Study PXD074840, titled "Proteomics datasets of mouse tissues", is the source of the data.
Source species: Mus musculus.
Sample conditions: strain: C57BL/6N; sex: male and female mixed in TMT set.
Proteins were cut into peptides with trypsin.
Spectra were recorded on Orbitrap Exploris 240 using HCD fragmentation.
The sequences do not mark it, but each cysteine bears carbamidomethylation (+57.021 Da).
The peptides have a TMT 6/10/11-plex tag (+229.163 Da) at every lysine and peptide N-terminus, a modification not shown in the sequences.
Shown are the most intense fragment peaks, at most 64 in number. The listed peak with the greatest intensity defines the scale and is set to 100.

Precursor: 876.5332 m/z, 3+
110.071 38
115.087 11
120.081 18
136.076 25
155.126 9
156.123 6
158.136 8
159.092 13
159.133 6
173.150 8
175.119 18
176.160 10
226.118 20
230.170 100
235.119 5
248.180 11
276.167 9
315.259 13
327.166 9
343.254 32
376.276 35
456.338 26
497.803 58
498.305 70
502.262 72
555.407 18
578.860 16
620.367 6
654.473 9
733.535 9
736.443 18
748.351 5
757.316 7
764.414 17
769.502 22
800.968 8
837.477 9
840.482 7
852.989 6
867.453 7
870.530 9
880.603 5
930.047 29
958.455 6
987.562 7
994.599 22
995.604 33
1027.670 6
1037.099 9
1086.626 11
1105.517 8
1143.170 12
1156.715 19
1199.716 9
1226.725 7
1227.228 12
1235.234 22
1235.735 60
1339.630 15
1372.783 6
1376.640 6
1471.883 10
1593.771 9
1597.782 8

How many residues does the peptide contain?
14 residues in total.

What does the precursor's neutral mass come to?
(m/z − 1.00728) × 3 = 2626.578 Da.

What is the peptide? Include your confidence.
{"LLVVDKETDEFFKK": 0.99}

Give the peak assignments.
y1 +K 376.276 | y2 +K 733.535 | y3 +F 880.603 | y4 +F 1027.670 | y5 +E 1156.715 | y5^2 578.860 | y7 +TD 1372.783 | y9^2 +KE 930.047 | y10^2 +D 987.562 | y11^2 +V 1037.099 | y12^2 +V 1086.626 | y13^2 +L 1143.170 | b1 +L 343.254 | b2 +L 456.338 | b3 +V 555.407 | b4 +V 654.473 | b5 +D 769.502 | b9 1471.883 | b9^2 736.443 | b10^2 +E 800.968 | a1 315.259 | p-H2O^3 870.530 | imm. F 120.081 | tag ion 230.170

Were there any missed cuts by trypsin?
Yes; the enzyme missed 2, after K6 and K13.